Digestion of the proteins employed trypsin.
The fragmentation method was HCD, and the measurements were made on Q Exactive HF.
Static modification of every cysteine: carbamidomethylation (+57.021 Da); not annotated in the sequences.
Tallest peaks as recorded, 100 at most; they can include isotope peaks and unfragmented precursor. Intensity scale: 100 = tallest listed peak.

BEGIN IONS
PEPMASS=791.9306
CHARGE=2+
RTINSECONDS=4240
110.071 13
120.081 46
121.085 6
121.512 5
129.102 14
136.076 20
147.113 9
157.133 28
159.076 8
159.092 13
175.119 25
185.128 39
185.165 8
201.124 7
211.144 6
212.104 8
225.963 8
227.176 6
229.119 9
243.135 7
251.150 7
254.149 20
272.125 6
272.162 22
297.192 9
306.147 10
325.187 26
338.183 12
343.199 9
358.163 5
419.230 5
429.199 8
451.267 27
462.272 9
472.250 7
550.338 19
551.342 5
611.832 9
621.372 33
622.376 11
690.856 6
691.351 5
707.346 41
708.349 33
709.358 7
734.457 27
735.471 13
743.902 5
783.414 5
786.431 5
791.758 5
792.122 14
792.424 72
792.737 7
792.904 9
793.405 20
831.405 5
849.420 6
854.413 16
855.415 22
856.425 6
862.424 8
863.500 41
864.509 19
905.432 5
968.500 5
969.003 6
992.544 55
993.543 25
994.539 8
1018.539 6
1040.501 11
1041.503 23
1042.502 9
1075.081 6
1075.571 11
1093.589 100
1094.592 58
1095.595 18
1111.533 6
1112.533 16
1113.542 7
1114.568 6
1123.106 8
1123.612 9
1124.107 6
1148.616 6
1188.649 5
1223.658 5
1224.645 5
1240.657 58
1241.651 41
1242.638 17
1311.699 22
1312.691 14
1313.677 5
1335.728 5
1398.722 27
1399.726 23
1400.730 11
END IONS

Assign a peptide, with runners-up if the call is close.
LASAFTEELAVLYR (confidence 0.99)

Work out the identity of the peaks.
120.081: F immonium
121.085: F immonium M+1
136.076: Y immonium
157.133: a2
159.076: int AS
175.119: y1
185.128: b2
243.135: int EL
254.149: b3-H2O
272.162: b3
306.147: int SAF
325.187: b4-H2O
338.183: y2
343.199: b4
451.267: y3
472.250: b5-H2O
550.338: y4
551.342: y4 M+1
611.832: y10-H2O^2
621.372: y5
622.376: y5 M+1
690.856: y12-H2O^2
691.351: y12-H2O^2 M+1
734.457: y6
783.414: precursor-NH3^2
863.500: y7
864.509: y7 M+1
992.544: y8
993.543: y8 M+1
994.539: y8 M+2
1075.571: y9-H2O
1093.589: y9
1094.592: y9 M+1
1095.595: y9 M+2
1114.568: b11-H2O
1240.657: y10
1241.651: y10 M+1
1311.699: y11
1398.722: y12
1399.726: y12 M+1
1400.730: y12 M+2

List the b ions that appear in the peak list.
b2, b3 and b4.

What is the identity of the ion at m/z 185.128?
m/z 185.128 is b2: the first 2 residues (LA), charge 1+.

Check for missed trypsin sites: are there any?
Count: 0.

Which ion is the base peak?
At m/z 1093.589: y9, corresponding to the last 9 residues (TEELAVLYR), charge 1+.